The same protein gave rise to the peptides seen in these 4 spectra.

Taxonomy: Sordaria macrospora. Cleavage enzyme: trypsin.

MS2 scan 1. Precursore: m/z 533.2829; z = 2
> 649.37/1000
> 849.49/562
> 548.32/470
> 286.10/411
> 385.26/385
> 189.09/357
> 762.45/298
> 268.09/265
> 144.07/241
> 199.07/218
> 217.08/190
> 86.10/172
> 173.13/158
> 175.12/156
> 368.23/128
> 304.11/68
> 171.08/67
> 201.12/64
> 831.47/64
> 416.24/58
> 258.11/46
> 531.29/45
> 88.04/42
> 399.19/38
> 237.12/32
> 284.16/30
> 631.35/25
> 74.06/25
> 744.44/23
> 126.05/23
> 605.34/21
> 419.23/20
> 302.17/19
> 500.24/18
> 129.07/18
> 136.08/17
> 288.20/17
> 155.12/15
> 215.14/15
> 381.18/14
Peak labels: [(74.06, "T immonium"), (86.10, "L/I immonium"), (88.04, "a1"), (136.08, "Y immonium"), (173.13, "internal SL-CO"), (175.12, "y1"), (189.09, "a2"), (199.07, "b2-H2O"), (201.12, "internal SL"), (215.14, "internal LT"), (217.08, "b2"), (284.16, "internal TSL-H2O"), (286.10, "b3-H2O"), (288.20, "y2"), (302.17, "internal TSL"), (304.11, "b3"), (368.23, "y3-NH3"), (385.26, "y3"), (399.19, "b4-H2O"), (416.24, "y7-H2O^2"), (500.24, "b5-H2O"), (531.29, "y4-NH3"), (548.32, "y4"), (631.35, "y5-H2O"), (649.37, "y5"), (744.44, "y6-H2O"), (762.45, "y6"), (831.47, "y7-H2O"), (849.49, "y7")]
Likeliest peptide: DTSLTYPLR
Confidence: 99%

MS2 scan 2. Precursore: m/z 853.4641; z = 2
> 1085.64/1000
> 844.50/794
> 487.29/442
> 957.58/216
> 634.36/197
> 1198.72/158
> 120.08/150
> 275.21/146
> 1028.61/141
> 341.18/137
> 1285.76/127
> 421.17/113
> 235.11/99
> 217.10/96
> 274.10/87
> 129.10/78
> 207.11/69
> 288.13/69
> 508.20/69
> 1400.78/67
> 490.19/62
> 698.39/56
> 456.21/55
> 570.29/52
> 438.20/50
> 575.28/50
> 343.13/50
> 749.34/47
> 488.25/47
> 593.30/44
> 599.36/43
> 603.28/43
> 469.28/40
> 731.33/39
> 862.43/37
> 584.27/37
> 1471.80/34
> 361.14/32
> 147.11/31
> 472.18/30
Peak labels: [(120.08, "F immonium"), (129.10, "y1-H2O"), (147.11, "y1"), (207.11, "a2"), (217.10, "b2-H2O"), (235.11, "b2"), (274.10, "internal SAD"), (275.21, "y2"), (288.13, "b3-H2O"), (341.18, "internal PDK"), (361.14, "internal SADS"), (421.17, "b4"), (469.28, "y4-H2O"), (487.29, "y4"), (490.19, "b5-H2O"), (508.20, "b5"), (570.29, "internal PIFPD"), (603.28, "b6-H2O"), (634.36, "y5"), (698.39, "internal PIFPDK"), (731.33, "b8-H2O"), (749.34, "b8"), (844.50, "y7"), (862.43, "b9"), (957.58, "y8"), (1028.61, "y9"), (1085.64, "y10"), (1198.72, "y11"), (1285.76, "y12"), (1400.78, "y13")]
Likeliest peptide: FSADSIGALPIFPDKK
Confidence: 99%

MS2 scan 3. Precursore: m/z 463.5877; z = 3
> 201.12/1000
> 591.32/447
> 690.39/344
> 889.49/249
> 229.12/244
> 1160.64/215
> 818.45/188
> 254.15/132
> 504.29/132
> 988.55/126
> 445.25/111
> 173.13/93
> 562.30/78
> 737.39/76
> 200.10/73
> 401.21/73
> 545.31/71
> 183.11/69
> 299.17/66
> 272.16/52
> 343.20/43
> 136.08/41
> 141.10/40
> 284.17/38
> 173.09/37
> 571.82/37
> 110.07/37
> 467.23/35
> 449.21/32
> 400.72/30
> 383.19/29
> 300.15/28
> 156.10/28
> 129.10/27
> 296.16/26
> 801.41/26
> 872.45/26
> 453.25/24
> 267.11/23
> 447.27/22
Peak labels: [(129.10, "y1-H2O"), (173.09, "internal AT"), (200.10, "internal AQ"), (201.12, "a2"), (229.12, "b2"), (272.16, "a3"), (296.16, "y6^2"), (299.17, "internal VAQ"), (300.15, "b3"), (343.20, "internal ATVA"), (383.19, "b4-H2O"), (400.72, "y8-H2O^2"), (401.21, "y8-NH3^2"), (445.25, "y9^2"), (447.27, "y4"), (504.29, "y5"), (545.31, "y11^2"), (571.82, "y12-H2O^2"), (591.32, "y6"), (690.39, "y7"), (801.41, "y8-NH3"), (818.45, "y8"), (872.45, "y9-NH3"), (889.49, "y9"), (988.55, "y10"), (1160.64, "y12")]
Likeliest peptide: DLATVAQVSGSGRK
Confidence: 99%

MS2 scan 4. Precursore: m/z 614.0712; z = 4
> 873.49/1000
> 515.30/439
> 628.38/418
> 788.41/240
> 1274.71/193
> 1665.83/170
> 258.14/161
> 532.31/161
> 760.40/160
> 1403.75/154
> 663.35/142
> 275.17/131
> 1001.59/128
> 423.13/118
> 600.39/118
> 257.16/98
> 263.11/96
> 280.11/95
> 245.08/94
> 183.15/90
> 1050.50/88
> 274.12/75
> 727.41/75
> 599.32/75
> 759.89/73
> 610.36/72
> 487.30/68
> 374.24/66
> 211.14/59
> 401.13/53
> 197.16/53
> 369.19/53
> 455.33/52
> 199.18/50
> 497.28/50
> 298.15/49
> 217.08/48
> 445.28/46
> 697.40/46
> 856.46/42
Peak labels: [(183.15, "internal PI-CO"), (211.14, "internal PI"), (217.08, "internal ES"), (245.08, "internal DE"), (257.16, "y2-H2O"), (258.14, "y2-NH3"), (274.12, "internal WS"), (275.17, "y2"), (298.15, "b2-NH3"), (374.24, "y3"), (423.13, "internal C[Carbamidomethyl]FD"), (445.28, "y4"), (487.30, "a4"), (497.28, "b4-H2O"), (515.30, "b4"), (532.31, "y5"), (599.32, "internal PIMSAV"), (610.36, "b5-H2O"), (628.38, "b5"), (663.35, "y6"), (759.89, "y14^2"), (788.41, "b6"), (856.46, "y8-NH3"), (873.49, "y8"), (1001.59, "y9"), (1050.50, "b8"), (1274.71, "y12"), (1403.75, "y13"), (1665.83, "y15")]
Likeliest peptide: KWSILC[Carbamidomethyl]FDESSVKPIMSAVQK
Confidence: 99%

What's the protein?
Ribosome recycling factor domain-containing protein (SMACR_08063, A0A8S8ZTE8).

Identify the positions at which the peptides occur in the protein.
FSADSIGALPIFPDKK (152-167), DTSLTYPLR (168-176), DLATVAQVSGSGRK (177-190), KWSILCFDESSVKPIMSAVQK (190-210).

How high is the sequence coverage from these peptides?
The coverage comes to 59 of 313 residues, or 19%.